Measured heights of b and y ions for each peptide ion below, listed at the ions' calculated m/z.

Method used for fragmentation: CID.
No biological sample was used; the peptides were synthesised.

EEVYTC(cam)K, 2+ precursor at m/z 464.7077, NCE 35
(147.113 1) <y1>
(259.092 4) <b2>
(286.131 1) <y4(2+)>
(307.143 16) <y2>
(335.665 25) <y5(2+)>
(358.161 2) <b3>
(400.186 1) <y6(2+)>
(408.191 100) <y3>
(521.224 1) <b4>
(571.254 95) <y4>
(622.272 1) <b5>
(670.323 21) <y5>
(782.303 1) <b6>
(799.365 1) <y6>

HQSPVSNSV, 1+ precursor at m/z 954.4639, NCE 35
(266.125 1) <b2>
(319.161 1) <y3>
(353.157 12) <b3>
(406.193 9) <y4>
(450.210 4) <b4>
(505.262 2) <y5>
(549.278 18) <b5>
(602.314 71) <y6>
(636.310 9) <b6>
(689.346 100) <y7>
(750.353 31) <b7>
(817.405 23) <y8>
(837.385 27) <b8>

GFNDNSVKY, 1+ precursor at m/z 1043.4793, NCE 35
(310.176 17) <y2>
(319.140 4) <b3>
(409.245 14) <y3>
(434.167 29) <b4>
(496.277 39) <y4>
(548.210 16) <b5>
(610.320 100) <y5>
(635.242 38) <b6>
(725.346 29) <y6>
(734.310 70) <b7>
(839.389 46) <y7>
(862.405 28) <b8>
(986.458 4) <y8>

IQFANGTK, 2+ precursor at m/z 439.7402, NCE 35
(147.113 1) <y1>
(210.116 1) <y4(2+)>
(242.150 35) <b2>
(245.635 1) <y5(2+)>
(248.160 1) <y2>
(305.182 1) <y3>
(319.169 1) <y6(2+)>
(383.198 5) <y7(2+)>
(389.218 4) <b3>
(419.225 1) <y4>
(460.255 1) <b4>
(490.262 9) <y5>
(574.298 1) <b5>
(631.320 1) <b6>
(637.330 100) <y6>
(732.367 1) <b7>
(765.389 5) <y7>

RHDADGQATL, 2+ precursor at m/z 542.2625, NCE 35
(233.150 13) <y2>
(294.167 3) <b2>
(298.133 1) <b5(2+)>
(304.187 4) <y3>
(326.644 1) <b6(2+)>
(390.673 14) <b7(2+)>
(409.194 3) <b3>
(426.191 50) <b8(2+)>
(432.245 1) <y4>
(464.212 1) <y9(2+)>
(476.715 100) <b9(2+)>
(480.231 4) <b4>
(489.267 3) <y5>
(595.258 10) <b5>
(604.294 1) <y6>
(652.280 2) <b6>
(675.331 1) <y7>
(780.338 15) <b7>
(790.358 2) <y8>
(851.375 28) <b8>
(927.417 1) <y9>
(952.423 2) <b9>

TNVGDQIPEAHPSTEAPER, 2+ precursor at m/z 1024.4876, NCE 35
(315.166 1) <b3>
(401.214 3) <y3>
(472.251 7) <y4>
(487.215 2) <b5>
(512.246 1) <y9(2+)>
(547.765 1) <y10(2+)>
(581.778 1) <b11(2+)>
(601.294 2) <y5>
(612.286 2) <y11(2+)>
(615.273 2) <b6>
(630.304 1) <b12(2+)>
(660.813 5) <y12(2+)>
(702.342 2) <y6>
(717.355 1) <y13(2+)>
(724.344 1) <b14(2+)>
(728.357 8) <b7>
(781.384 6) <y14(2+)>
(789.374 3) <y7>
(824.384 1) <b16(2+)>
(825.410 1) <b8>
(838.897 2) <y15(2+)>
(867.408 4) <y16(2+)>
(872.910 1) <b17(2+)>
(886.427 48) <y8>
(916.942 6) <y17(2+)>
(937.432 1) <b18(2+)>
(954.453 3) <b9>
(973.964 1) <y18(2+)>
(1094.522 13) <y10>
(1162.549 25) <b11>
(1223.565 3) <y11>
(1259.601 1) <b12>
(1320.618 100) <y12>
(1346.634 1) <b13>
(1433.702 6) <y13>
(1447.681 1) <b14>
(1561.760 2) <y14>
(1576.724 8) <b15>
(1647.761 4) <b16>
(1676.787 1) <y15>
(1733.809 1) <y16>
(1873.856 1) <b18>

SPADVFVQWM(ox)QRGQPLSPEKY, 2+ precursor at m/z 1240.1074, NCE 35
(371.156 2) <b4>
(439.219 2) <y3>
(470.225 5) <b5>
(536.271 46) <y4>
(617.293 8) <b6>
(623.304 33) <y5>
(716.361 9) <b7>
(725.361 1) <y12(2+)>
(731.351 1) <b12(2+)>
(736.388 3) <y6>
(818.401 1) <y13(2+)>
(833.440 100) <y7>
(844.420 7) <b8>
(872.417 1) <b15(2+)>
(882.430 3) <y14(2+)>
(931.965 6) <y15(2+)>
(961.499 2) <y8>
(1005.499 14) <y16(2+)>
(1018.520 20) <y9>
(1030.499 7) <b9>
(1055.033 84) <y17(2+)>
(1085.523 7) <b19(2+)>
(1148.065 20) <y19(2+)>
(1149.570 8) <b20(2+)>
(1174.621 13) <y10>
(1177.535 5) <b10>
(1196.591 3) <y20(2+)>
(1302.680 11) <y11>
(1305.593 2) <b11>
(1449.715 13) <y12>
(1461.694 12) <b12>
(1518.716 8) <b13>
(1635.795 15) <y13>
(1646.774 70) <b14>
(1743.827 1) <b15>
(1763.853 14) <y14>
(1856.911 25) <b16>
(1862.922 19) <y15>
(1943.943 32) <b17>

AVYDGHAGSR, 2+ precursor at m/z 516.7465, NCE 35
(171.113 5) <b2>
(175.119 5) <y1>
(262.151 2) <y2>
(264.138 1) <y5(2+)>
(292.649 4) <y6(2+)>
(319.172 10) <y3>
(322.145 1) <b6(2+)>
(334.176 3) <b3>
(350.162 5) <y7(2+)>
(386.175 2) <b8(2+)>
(390.210 13) <y4>
(429.691 1) <b9(2+)>
(431.694 100) <y8(2+)>
(449.203 4) <b4>
(481.228 10) <y9(2+)>
(506.225 2) <b5>
(527.268 6) <y5>
(584.290 20) <y6>
(643.283 6) <b6>
(699.317 19) <y7>
(714.321 7) <b7>
(771.342 1) <b8>
(858.374 5) <b9>
(862.380 26) <y8>
(961.449 1) <y9>

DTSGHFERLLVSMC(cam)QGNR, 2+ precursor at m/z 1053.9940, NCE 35
(304.114 1) <b3>
(346.183 1) <y3>
(361.135 1) <b4>
(474.242 1) <y4>
(498.194 1) <b5>
(522.249 1) <b9(2+)>
(578.791 1) <b10(2+)>
(589.294 1) <y10(2+)>
(628.325 1) <b11(2+)>
(634.273 1) <y5>
(645.263 1) <b6>
(667.345 3) <y11(2+)>
(671.841 1) <b12(2+)>
(737.361 1) <b13(2+)>
(765.313 1) <y6>
(774.305 3) <b7>
(805.401 1) <y13(2+)>
(817.377 1) <b14(2+)>
(852.345 7) <y7>
(873.930 1) <y14(2+)>
(881.406 1) <b15(2+)>
(902.441 2) <y15(2+)>
(909.917 1) <b16(2+)>
(930.406 2) <b8>
(945.957 2) <y16(2+)>
(951.414 5) <y8>
(966.938 3) <b17(2+)>
(996.481 100) <y17(2+)>
(1043.490 1) <b9>
(1064.498 3) <y9>
(1156.575 2) <b10>
(1177.582 4) <y10>
(1255.643 5) <b11>
(1333.683 3) <y11>
(1342.675 1) <b12>
(1462.725 1) <y12>
(1473.715 1) <b13>
(1609.794 1) <y13>
(1633.746 1) <b14>
(1761.805 1) <b15>
(1818.826 1) <b16>
(1890.906 1) <y16>
(1932.869 1) <b17>

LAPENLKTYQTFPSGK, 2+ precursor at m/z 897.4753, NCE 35
(291.166 1) <y3>
(388.219 12) <y4>
(411.224 1) <b4>
(434.250 1) <b8(2+)>
(464.232 1) <y8(2+)>
(514.756 1) <y9(2+)>
(525.267 1) <b5>
(535.287 3) <y5>
(578.803 1) <y10(2+)>
(630.335 1) <b11(2+)>
(635.346 1) <y11(2+)>
(636.335 3) <y6>
(638.351 2) <b6>
(692.367 4) <y12(2+)>
(703.869 1) <b12(2+)>
(752.396 1) <b13(2+)>
(756.888 1) <y13(2+)>
(764.394 3) <y7>
(766.446 1) <b7>
(805.415 100) <y14(2+)>
(824.422 1) <b15(2+)>
(867.493 2) <b8>
(927.457 4) <y8>
(1028.505 12) <y9>
(1030.557 3) <b9>
(1156.600 8) <y10>
(1158.615 3) <b10>
(1259.663 2) <b11>
(1269.684 2) <y11>
(1383.727 2) <y12>
(1406.731 10) <b12>
(1503.784 1) <b13>
(1512.769 1) <y13>
(1590.816 1) <b14>
(1609.822 1) <y14>
(1647.838 1) <b15>
(1680.859 1) <y15>

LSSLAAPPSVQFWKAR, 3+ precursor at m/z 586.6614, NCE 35
(175.119 1) <y1>
(201.123 5) <b2>
(246.156 1) <y2>
(288.155 3) <b3>
(354.203 1) <y5(2+)>
(374.251 2) <y3>
(401.239 5) <b4>
(418.232 1) <y6(2+)>
(467.767 1) <y7(2+)>
(472.277 11) <b5>
(511.283 2) <y8(2+)>
(543.314 15) <b6>
(560.330 4) <y4>
(608.335 47) <y10(2+)>
(640.366 1) <b7>
(643.854 95) <y11(2+)>
(679.372 100) <y12(2+)>
(707.399 1) <y5>
(735.914 17) <y13(2+)>
(779.430 69) <y14(2+)>
(792.433 3) <b15(2+)>
(822.946 12) <y15(2+)>
(824.451 1) <b9>
(835.457 1) <y6>
(923.520 1) <b10>
(934.526 1) <y7>
(1051.578 1) <b11>
(1118.611 1) <y9>
(1215.663 1) <y10>
(1470.822 1) <y13>

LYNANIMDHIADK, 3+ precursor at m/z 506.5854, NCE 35
(147.113 1) <y1>
(167.092 1) <y3(2+)>
(262.140 2) <y2>
(277.155 59) <b2>
(292.164 4) <y5(2+)>
(333.177 4) <y3>
(349.677 2) <y6(2+)>
(391.198 11) <b3>
(415.197 10) <y7(2+)>
(446.261 4) <y4>
(462.235 5) <b4>
(471.739 7) <y8(2+)>
(536.748 1) <b9(2+)>
(564.279 81) <y10(2+)>
(576.278 3) <b5>
(583.320 4) <y5>
(593.290 2) <b10(2+)>
(628.808 3) <b11(2+)>
(686.322 9) <b12(2+)>
(689.362 3) <b6>
(698.347 8) <y6>
(702.832 100) <y12(2+)>
(820.402 1) <b7>
(829.387 14) <y7>
(935.429 1) <b8>
(942.471 4) <y8>
(1056.514 3) <y9>
(1072.488 1) <b9>
(1127.551 1) <y10>
(1241.594 1) <y11>
(1256.609 1) <b11>

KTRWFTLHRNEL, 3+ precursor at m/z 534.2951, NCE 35
(230.150 1) <b2>
(261.145 1) <y2>
(266.148 1) <y4(2+)>
(286.669 1) <b4(2+)>
(334.677 39) <y5(2+)>
(360.203 4) <b5(2+)>
(375.187 5) <y3>
(386.251 2) <b3>
(391.219 10) <y6(2+)>
(410.727 8) <b6(2+)>
(441.743 10) <y7(2+)>
(467.269 29) <b7(2+)>
(515.277 8) <y8(2+)>
(531.289 1) <y4>
(535.798 1) <b8(2+)>
(572.330 2) <b4>
(608.317 4) <y9(2+)>
(613.849 8) <b9(2+)>
(668.347 78) <y5>
(686.368 9) <y10(2+)>
(719.399 14) <b5>
(735.392 25) <b11(2+)>
(736.891 100) <y11(2+)>
(781.432 18) <y6>
(820.446 3) <b6>
(882.479 7) <y7>
(933.531 8) <b7>
(1029.548 1) <y8>
(1070.589 1) <b8>
(1215.627 1) <y9>